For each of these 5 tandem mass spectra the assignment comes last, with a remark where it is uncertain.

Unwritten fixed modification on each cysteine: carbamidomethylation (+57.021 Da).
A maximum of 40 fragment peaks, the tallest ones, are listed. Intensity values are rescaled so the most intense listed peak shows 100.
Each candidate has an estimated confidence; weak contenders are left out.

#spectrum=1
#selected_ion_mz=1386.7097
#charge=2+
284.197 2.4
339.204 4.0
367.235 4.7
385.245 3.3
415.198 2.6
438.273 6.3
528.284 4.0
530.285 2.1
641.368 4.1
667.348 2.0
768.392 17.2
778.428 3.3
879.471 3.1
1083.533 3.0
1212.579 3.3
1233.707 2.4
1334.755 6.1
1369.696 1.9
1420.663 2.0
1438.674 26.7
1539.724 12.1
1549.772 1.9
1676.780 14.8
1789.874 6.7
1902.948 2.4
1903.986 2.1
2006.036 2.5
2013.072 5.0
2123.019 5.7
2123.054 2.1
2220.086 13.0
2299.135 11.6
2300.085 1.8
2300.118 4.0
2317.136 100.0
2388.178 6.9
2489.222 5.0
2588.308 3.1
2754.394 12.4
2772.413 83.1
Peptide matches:
* AIVTAPPGYLLHTPEESLDTHHFAR (secure)
Precursor mass error: +0.6 ppm
Protein: OtcR (otcR, A0A0C5CMX1)
Species: Streptomyces rimosus
Labelled peaks:
2317.136 y20
2772.413 precursor
1438.674 y12
768.392 y6
1676.780 y14
2220.086 y19
1539.724 y13
2299.135 y20-H2O
2388.178 y21
1789.874 y15
438.273 b5-H2O
1334.755 b13
2123.019 y18
2489.222 y22
367.235 b4-H2O
641.368 int PPGYLL
2300.118 y20-NH3
528.284 int PPGYL
1212.579 y10
385.245 b4
2588.308 y23
1083.533 y9
415.198 int PPGY
1233.707 b12
284.197 b3
1902.948 y16
530.285 y4
1420.663 y12-H2O
667.348 y5

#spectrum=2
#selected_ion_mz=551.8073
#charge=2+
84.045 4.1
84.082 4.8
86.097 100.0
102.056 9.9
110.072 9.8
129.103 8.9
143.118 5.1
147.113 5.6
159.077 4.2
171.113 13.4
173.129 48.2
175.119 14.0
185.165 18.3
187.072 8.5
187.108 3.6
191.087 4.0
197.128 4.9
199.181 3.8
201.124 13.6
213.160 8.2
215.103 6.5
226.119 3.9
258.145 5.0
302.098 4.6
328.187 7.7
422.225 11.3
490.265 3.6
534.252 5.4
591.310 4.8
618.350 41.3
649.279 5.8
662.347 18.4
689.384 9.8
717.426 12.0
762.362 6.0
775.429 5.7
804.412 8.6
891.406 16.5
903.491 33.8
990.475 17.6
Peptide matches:
* VDLIATSAGQK (secure)
Precursor mass error: -2.7 ppm
Protein: Bifunctional enoyl-CoA hydratase/phosphate acetyltransferase (SRIMR7_22195, A0ABY3Z3H2)
Species: Streptomyces rimosus
Labelled peaks:
86.097 immonium L/I
662.347 y7
129.103 y1-H2O
328.187 b3
215.103 b2
775.429 y8
147.113 y1
258.145 y2-NH3
84.082 immonium K-NH3
591.310 y6
84.045 immonium Q-NH3
490.265 y5
187.108 a2

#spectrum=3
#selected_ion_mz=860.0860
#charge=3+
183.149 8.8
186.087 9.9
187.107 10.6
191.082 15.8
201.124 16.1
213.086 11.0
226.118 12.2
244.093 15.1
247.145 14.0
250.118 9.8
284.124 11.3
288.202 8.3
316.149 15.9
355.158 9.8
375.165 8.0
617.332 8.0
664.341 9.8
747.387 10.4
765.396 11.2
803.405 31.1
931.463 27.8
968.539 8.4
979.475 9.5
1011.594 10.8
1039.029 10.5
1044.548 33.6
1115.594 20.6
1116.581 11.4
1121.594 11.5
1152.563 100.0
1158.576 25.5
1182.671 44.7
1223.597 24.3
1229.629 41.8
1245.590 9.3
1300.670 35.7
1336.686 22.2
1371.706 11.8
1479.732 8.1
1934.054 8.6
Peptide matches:
* NYPAACPGVIGVGAVNQYGEVWTR (uncertain)
Labelled peaks:
1152.563 y9
1223.597 y23-H2O 2+
747.387 y6
250.118 a2
375.165 b3

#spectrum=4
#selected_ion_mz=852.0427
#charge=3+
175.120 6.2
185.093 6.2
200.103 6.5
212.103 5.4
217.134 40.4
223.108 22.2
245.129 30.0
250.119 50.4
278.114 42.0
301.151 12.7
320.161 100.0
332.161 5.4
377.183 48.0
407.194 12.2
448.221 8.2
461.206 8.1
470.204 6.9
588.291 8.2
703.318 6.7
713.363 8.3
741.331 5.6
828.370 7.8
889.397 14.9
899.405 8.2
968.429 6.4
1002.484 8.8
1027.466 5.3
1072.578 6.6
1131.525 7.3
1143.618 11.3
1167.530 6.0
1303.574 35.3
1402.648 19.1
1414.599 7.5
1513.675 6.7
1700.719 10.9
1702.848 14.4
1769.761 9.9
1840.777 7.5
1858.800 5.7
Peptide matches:
* NYVASEEEQAQSMSHVSAQASPFG (probable)
Precursor mass error: -0.6 ppm
Protein: ESAT-6-like protein (SRIMR7_10670, A0ABY3YXV3)
Species: Streptomyces rimosus
Labelled peaks:
320.161 y3
250.119 a2
377.183 b3
278.114 b2
217.134 int PF-CO
245.129 int PF
223.108 y2
407.194 y4
448.221 b4
200.103 int QA
185.093 int SP
332.161 int SPF

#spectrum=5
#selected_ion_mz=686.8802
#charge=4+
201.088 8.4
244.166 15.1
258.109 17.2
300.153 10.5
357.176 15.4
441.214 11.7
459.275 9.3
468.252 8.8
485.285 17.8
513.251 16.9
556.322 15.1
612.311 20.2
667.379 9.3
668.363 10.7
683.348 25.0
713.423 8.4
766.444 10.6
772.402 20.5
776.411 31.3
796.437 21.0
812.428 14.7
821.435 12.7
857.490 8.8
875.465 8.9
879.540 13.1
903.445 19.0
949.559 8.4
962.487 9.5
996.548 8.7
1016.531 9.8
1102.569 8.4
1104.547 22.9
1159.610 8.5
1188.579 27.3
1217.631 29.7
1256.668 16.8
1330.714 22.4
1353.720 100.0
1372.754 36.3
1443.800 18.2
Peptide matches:
* AAGEAILVDNKPLVPPYTVLAVGDGHK (probable)
Precursor mass error: +0.3 ppm
Protein: DUF881 domain-containing protein (SRIMR7_35845, A0ABY3ZCE0)
Species: Streptomyces rimosus
Labelled peaks:
1353.720 y13
1372.754 precursor 2+
683.348 y7
796.437 y8
612.311 y6
258.109 int AGE
1256.668 y12
668.363 y13-H2O 2+
667.379 int PLVPPY
996.548 y10
1159.610 y11

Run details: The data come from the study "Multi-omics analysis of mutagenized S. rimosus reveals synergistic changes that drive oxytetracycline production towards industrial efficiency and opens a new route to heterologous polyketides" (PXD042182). The sample material stems from Streptomyces rimosus subsp. rimosus. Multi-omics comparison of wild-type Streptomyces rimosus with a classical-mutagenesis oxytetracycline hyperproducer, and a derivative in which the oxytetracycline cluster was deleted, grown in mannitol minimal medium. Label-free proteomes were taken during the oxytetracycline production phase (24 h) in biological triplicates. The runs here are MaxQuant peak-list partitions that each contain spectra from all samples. Proteins were digested with trypsin. These spectra were measured on Q Exactive HF. Fragments with a clear isotope pattern were recalculated as singly charged ions.